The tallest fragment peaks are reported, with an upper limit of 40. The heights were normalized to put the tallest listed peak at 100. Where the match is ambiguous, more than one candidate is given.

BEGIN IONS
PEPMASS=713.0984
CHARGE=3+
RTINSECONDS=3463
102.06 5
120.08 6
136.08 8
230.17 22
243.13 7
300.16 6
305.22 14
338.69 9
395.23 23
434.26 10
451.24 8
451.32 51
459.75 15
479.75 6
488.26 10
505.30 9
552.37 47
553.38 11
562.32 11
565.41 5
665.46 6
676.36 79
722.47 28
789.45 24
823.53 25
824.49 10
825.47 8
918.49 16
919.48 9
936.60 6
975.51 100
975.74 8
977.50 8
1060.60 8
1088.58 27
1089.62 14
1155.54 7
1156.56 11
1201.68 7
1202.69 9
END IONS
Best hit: (tmtpro)-EAGNLEGILLTGLTK(tmtpro) (confident, 99%)
Modified residues: a TMTpro tag on the N-terminus and a TMTpro tag on K15
Formula: C83[13C]14H167N19[15N]4O29
Calculated mass: 2136.2651 Da
Precursor error: +3.9 ppm
Matched intensity: 70%
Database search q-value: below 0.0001
From protein: GATOR2 complex protein MIOS (Mios, Q8VE19)
Protein's organism: Mus musculus
Measured neutral mass: 2136.273 Da
Order not fixed by the main ion series: none
Fragment annotation:
ion	m/z
b7	975.51
b4	676.36
y1	451.32
y2	552.37
y4	722.47
b8	1088.58
y5	823.53
b5	789.45
b6	918.49
cleaved tag	305.22
b3	562.32
b1	434.26
b2	505.30
a8	1060.60
b9	1201.68
internal LE	243.13
y3	665.46
y6	936.60
internal LEG	300.16
E immonium	102.06

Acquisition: Taxon: Mus musculus. Sample conditions: material: medial prefrontal cortex. The enzyme used for digestion was trypsin. MS instrument: Orbitrap Fusion Lumos.